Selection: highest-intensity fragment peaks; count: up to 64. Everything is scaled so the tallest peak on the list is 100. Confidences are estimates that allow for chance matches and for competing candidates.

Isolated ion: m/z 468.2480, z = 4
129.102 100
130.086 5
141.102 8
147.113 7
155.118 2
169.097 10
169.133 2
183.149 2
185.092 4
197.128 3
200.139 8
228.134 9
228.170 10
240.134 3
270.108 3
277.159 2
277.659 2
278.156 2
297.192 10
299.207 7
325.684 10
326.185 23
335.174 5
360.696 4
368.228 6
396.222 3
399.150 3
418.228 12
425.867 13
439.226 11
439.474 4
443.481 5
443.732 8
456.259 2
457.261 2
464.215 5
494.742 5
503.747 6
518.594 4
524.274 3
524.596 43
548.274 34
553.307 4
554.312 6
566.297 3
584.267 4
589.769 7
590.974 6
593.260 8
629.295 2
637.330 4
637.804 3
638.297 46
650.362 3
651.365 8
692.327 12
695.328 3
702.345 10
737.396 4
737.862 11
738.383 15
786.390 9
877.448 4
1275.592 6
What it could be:
1. VKAPAKPGDEGKVEQ[Deamidated]GMK: confident
Chemical formula: C80H136N22O27S | Calculated monoisotopic mass: 1868.9666 Da | Error: -2.0 ppm | Cleavages seen: 15 of 17 | From protein: Pleckstrin homology domain-containing family G member 5 (PLEKHG5, O94827) | Position in protein: 145-162 | Species: Homo sapiens | Observed mass: 1868.963 Da | Order not fixed by the main ion series: G8-D9, G11-K12
Marked peaks: {"y1": 147.11, "y2": 278.16, "y3": 335.17, "y4": 464.22, "y5": 593.26, "y6": 692.33, "y8": 877.45, "y8^2": 439.23, "y9^2": 503.75, "y11^2": 589.77, "y12": 1275.59, "y12^2": 638.30, "y12^3": 425.87, "y13^2": 702.35, "y14^2": 737.86, "y15^2": 786.39, "y15^3": 524.60, "y16^3": 548.27, "y17^3": 590.97, "y17^4": 443.48, "b2": 228.17, "b3": 299.21, "y1-H2O": 129.10, "y1-NH3": 130.09, "y9-H2O^2": 494.74, "y12-H2O^2": 629.30, "b3-H2O^2": 141.10, "AP internal": 169.10, "KA internal": 200.14, "APA internal": 240.13, "PGD internal": 270.11, "KAP internal": 297.19, "KAPA internal": 368.23, "PGDE internal": 399.15, "PGDEGK internal": 584.27, "y17^4 13C": 443.73}

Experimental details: The sample was sourced from Homo sapiens. The digestion used trypsin. Precursors were fragmented using HCD.